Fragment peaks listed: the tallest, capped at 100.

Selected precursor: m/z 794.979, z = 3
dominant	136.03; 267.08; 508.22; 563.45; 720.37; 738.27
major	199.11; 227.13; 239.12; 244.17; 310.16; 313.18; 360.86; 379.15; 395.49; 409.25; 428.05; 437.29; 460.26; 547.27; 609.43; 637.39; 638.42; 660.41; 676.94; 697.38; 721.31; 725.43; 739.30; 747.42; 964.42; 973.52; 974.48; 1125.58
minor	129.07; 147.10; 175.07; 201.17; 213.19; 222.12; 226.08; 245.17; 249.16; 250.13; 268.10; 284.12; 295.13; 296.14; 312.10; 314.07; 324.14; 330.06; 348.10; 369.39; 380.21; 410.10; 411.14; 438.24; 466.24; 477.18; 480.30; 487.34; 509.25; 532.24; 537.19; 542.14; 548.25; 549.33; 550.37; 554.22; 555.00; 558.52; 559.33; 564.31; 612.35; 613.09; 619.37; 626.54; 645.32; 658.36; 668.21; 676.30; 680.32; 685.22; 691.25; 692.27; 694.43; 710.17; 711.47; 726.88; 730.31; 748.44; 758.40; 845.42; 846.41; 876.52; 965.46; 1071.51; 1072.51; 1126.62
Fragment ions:
y1 +K	147.10
y2 +P	244.17
y3 +S[Phospho]	411.14
y5 +SF	645.32
y6 +L	758.40
y7 +S	845.42
y9 +PE	1071.51
y11²⁺ +T[Phospho]S[Phospho]	710.17
b2 +HE	267.08
b3 +G	324.14
b4 +L	437.29
b5 +A	508.22
b6 +E	637.39
b7 +T	738.27
b9 +PE	964.42
y1-H2O	129.07
y2-NH3	227.13
y3-H3PO4	313.18
y4-H3PO4	460.26
y5-H3PO4	547.27
y6-H3PO4	660.41
y7-H3PO4	747.42
y8-H3PO4	876.52
y9-H3PO4	973.52
b7-H2O	720.37
a2	239.12
a3	296.14
a4 or b8-H2O²⁺	409.25
b4+i	438.24
b5+i	509.25
y5-H3PO4+i	548.25
b6+i	638.42
b7-H2O+i	721.31
b7+i	739.30
y7-H3PO4+i	748.44
b9+i	965.46
y9+i	1072.51
Proposed peptide: HEGLAETPET[Phospho]S[Phospho]PESLSFS[Phospho]PK (moderate); alternatively HEGLAET[Phospho]PET[Phospho]SPESLSFS[Phospho]PK (very low); alternatively HEGLAET[Phospho]PETS[Phospho]PESLSFS[Phospho]PK (very low)
Too few site-determining ions to place the modification firmly.
Species: Mus musculus
Observed mass: 2381.915 Da

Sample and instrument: Origin (species): Mus musculus. Mass spectrometer used: Orbitrap Fusion Lumos. Low-resolution MS/MS; allow 0.5 m/z on fragment masses.